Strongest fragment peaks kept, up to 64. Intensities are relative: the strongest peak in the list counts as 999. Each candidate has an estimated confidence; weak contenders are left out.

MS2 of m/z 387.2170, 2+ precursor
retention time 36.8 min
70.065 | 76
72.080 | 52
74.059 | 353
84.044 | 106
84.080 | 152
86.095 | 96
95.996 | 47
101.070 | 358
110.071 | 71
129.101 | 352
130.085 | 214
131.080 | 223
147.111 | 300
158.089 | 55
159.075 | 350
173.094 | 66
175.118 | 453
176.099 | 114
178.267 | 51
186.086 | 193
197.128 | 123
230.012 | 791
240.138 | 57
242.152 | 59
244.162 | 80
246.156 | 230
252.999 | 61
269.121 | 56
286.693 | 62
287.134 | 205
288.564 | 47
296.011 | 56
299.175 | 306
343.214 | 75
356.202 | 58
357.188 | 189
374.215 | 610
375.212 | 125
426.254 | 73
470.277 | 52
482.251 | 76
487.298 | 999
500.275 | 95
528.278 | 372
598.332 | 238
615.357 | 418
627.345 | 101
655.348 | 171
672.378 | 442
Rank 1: TGQIQAR, very strong
Mods: none
Chemical formula: C31H56N12O11
Calculated mass: 772.4192 Da
Matched intensity: 62%
Bond coverage: 6 of 6
Residues the ladder does not order: none
Identified fragments: [(74.059, "a1+"), (84.044, "Imm-Q-NH3"), (86.095, "Imm-L/I"), (101.070, "Imm-Q"), (131.080, "a2+"), (159.075, "b2+"), (175.118, "y1+"), (186.086, "internal GQ"), (242.152, "internal QI"), (246.156, "y2+"), (269.121, "b3-H2O+"), (287.134, "b3+"), (356.202, "y3-H2O+"), (357.188, "y3-NH3+"), (374.215, "y3+"), (487.298, "y4+"), (528.278, "b5+"), (598.332, "y5-NH3+"), (615.357, "y5+"), (655.348, "y6-NH3+"), (672.378, "y6+")]

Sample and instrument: The protein sample was treated with trypsin for digestion. Frag. method: HCD.